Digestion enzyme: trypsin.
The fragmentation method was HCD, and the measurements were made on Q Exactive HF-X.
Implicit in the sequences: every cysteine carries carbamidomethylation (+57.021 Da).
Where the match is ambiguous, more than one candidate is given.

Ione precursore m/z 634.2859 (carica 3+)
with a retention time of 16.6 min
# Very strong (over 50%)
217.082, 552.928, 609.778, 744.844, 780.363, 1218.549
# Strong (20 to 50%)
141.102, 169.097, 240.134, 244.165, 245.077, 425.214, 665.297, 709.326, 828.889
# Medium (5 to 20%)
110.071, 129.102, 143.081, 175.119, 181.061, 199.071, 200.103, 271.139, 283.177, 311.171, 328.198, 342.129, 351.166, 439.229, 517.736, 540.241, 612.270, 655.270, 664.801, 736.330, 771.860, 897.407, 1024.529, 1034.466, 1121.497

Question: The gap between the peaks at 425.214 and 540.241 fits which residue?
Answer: With a residue mass of 115.027, aspartate (D) matches the gap of 115.027.

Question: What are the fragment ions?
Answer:
175.119	y1
425.214	y3
540.241	y4
655.270	y5
897.407	y6
1034.466	y7
517.736	y7²⁺
1121.497	y8
1218.549	y9
609.778	y9²⁺
709.326	y11²⁺
744.844	y12²⁺
828.889	y14²⁺
552.928	y14³⁺
245.077	b2
342.129	b3
664.801	y10-H2O²⁺
736.330	y12-NH3²⁺
217.082	a2
141.102	PA-CO internal
143.081	AA internal
169.097	PA internal
200.103	AQ internal
240.134	PAA internal
271.139	AAQ internal
311.171	PAAA internal
439.229	PAAAQ internal
110.071	H immonium

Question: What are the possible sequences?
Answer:
1) DEPAAAQPSHK[GG]DDYSR: 0.99